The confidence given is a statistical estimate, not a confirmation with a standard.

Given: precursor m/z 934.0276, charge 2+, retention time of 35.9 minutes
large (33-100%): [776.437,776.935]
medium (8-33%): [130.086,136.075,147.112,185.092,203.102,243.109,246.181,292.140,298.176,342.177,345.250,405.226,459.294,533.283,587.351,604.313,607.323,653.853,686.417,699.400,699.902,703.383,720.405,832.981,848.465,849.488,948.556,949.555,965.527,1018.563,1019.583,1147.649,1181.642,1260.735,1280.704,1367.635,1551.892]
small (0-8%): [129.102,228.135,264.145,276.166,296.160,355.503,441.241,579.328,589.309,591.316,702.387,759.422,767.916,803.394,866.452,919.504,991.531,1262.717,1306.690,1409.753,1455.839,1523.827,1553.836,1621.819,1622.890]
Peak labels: [(776.935, "y14++ 13C"), (776.437, "y14++"), (1019.583, "y9"), (1147.649, "y10"), (1260.735, "y11"), (849.488, "y7"), (292.140, "internal PGH"), (1018.563, "b10"), (246.181, "y2"), (1551.892, "y14"), (405.226, "internal LPGH"), (298.176, "b3-H2O"), (832.981, "y15++"), (699.902, "y12++ 13C"), (699.400, "y12++"), (459.294, "y4"), (1181.642, "b11"), (342.177, "internal VQN"), (243.109, "internal QN"), (203.102, "b2"), (587.351, "y5"), (607.323, "b6"), (147.112, "y1"), (1280.704, "b12"), (848.465, "b8"), (185.092, "b2-H2O"), (720.405, "b7"), (949.555, "y8 13C"), (686.417, "y6"), (130.086, "y1-NH3"), (948.556, "y8"), (345.250, "y3"), (533.283, "internal PGHIQ"), (136.075, "imm(Y)"), (919.504, "b9"), (579.328, "a6"), (228.135, "internal VQ"), (589.309, "b6-H2O"), (591.316, "b11++"), (767.916, "y14-NH3++"), (702.387, "b7-H2O"), (129.102, "y1-H2O")]
Match: TTLPGHIQAVYVQNVVK [confident]
Modifications: none
Precursor error: +2.3 ppm
Backbone bonds with an ion: 14 of 16
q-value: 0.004
From protein: AP-3 complex subunit delta-1 (Ap3d1, O54774)
Protein's organism: Mus musculus
Residues whose order the peaks leave open: P4-G5

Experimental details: This one is from Mus musculus. Recorded for this sample: strain: B16F10; material: cells; genotype: stable expression of TurboID-MFN2; extract: streptavidin pull-down of biotinylated proteins. Cleavage enzyme: trypsin. Mass spectrometer Q Exactive, fragmentation HCD.